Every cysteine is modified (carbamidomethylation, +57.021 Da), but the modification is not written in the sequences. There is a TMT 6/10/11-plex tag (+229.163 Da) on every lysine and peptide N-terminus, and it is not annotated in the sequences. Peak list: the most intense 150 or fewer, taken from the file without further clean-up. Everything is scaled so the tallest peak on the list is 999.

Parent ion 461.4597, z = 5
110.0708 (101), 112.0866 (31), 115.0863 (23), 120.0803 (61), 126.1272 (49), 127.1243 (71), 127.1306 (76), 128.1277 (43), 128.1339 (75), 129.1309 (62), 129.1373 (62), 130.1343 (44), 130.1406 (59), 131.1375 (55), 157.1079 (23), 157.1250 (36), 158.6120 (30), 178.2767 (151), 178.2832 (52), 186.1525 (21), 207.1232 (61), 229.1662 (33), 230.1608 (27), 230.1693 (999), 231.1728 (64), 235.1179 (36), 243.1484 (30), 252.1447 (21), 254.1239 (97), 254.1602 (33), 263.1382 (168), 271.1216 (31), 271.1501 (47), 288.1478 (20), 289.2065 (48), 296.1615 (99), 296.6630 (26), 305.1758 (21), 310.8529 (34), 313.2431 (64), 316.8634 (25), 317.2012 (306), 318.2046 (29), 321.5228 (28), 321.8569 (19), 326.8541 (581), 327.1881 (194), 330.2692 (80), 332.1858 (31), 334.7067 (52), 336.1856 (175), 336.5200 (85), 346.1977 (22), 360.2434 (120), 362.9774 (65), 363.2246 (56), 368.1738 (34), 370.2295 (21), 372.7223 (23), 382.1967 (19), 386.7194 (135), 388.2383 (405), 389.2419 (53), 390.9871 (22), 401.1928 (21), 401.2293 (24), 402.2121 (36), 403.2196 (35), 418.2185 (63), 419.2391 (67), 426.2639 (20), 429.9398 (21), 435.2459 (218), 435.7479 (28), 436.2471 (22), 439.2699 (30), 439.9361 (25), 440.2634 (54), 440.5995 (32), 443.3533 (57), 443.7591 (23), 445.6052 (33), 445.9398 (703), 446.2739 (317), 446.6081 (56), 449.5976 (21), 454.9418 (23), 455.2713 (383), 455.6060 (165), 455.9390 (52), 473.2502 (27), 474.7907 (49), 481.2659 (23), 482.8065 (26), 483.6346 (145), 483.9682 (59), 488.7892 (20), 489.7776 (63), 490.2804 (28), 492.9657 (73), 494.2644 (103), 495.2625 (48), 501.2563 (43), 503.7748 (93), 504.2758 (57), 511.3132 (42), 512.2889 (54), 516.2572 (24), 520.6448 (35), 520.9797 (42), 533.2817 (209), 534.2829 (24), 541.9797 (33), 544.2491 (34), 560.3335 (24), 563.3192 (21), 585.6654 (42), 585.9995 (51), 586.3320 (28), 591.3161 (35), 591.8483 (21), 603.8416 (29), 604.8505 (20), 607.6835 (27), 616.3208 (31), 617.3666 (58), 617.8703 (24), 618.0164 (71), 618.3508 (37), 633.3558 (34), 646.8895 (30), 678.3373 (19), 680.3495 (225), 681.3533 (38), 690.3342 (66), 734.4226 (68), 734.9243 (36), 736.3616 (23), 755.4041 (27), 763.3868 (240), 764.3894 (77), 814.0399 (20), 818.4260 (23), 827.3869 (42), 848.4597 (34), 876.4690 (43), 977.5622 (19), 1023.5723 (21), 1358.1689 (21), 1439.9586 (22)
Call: SAPMRPHKIM(ox)FNRPF, probability 99%
Monoisotopic mass: 2302.2597 Da
Mass error: +1.1 ppm
Matched intensity: 51%
Cleavages seen: 12 of 14
Specificity: one end was not made by the enzyme
Fragment matches: 110.0708 -> imm H, 112.0866 -> imm R-NH3, 120.0803 -> imm F, 126.1272 -> reporter ion, 127.1243 -> reporter ion, 127.1306 -> reporter ion, 128.1277 -> reporter ion, 128.1339 -> reporter ion, 129.1309 -> reporter ion, 129.1373 -> reporter ion, 130.1343 -> reporter ion, 130.1406 -> reporter ion, 131.1375 -> reporter ion, 230.1693 -> intact tag, 231.1728 -> intact tag isotope, 263.1382 -> y2, 289.2065 -> a1, 317.2012 -> b1, 318.2046 -> b1 isotope, 336.1856 -> b7 3+, 336.5200 -> b7 3+ isotope, 360.2434 -> a2, 370.2295 -> b2-H2O, 386.7194 -> b5 2+, 388.2383 -> b2, 389.2419 -> b2 isotope, 401.2293 -> y3-H2O, 402.2121 -> y3-NH3, 418.2185 -> int FNR, 419.2391 -> y3, 435.2459 -> b6 2+, 435.7479 -> b6 2+ isotope, 436.2471 -> b6 2+ 2nd isotope, 455.2713 -> b8 3+, 455.6060 -> b8 3+ isotope, 455.9390 -> b8 3+ 2nd isotope, 492.9657 -> b9 3+, 503.7748 -> b7 2+, 504.2758 -> b7 2+ isotope, 516.2572 -> y4-NH3, 533.2817 -> y4, 534.2829 -> y4 isotope, 541.9797 -> b10 3+, 563.3192 -> y11 3+, 680.3495 -> y5, 681.3533 -> y5 isotope, 755.4041 -> b5-NH3, 763.3868 -> y6-CH4SO, 764.3894 -> y6-CH4SO isotope, 827.3869 -> y6, 876.4690 -> y7-CH4SO

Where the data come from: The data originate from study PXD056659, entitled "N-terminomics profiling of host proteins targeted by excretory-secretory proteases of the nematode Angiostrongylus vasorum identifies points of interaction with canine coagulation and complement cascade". The study's record names Canis lupus familiaris and Angiostrongylus vasorum. Sample details: material: serum; health: healthy; tmt channels: Angiostrongylus vasorum ESP-treated and PBS control, 5 dogs each; extract: post-polymer N-terminal peptides (TAILS). The protease here was trypsin. Fragmentation: HCD; instrument: Orbitrap Fusion Lumos.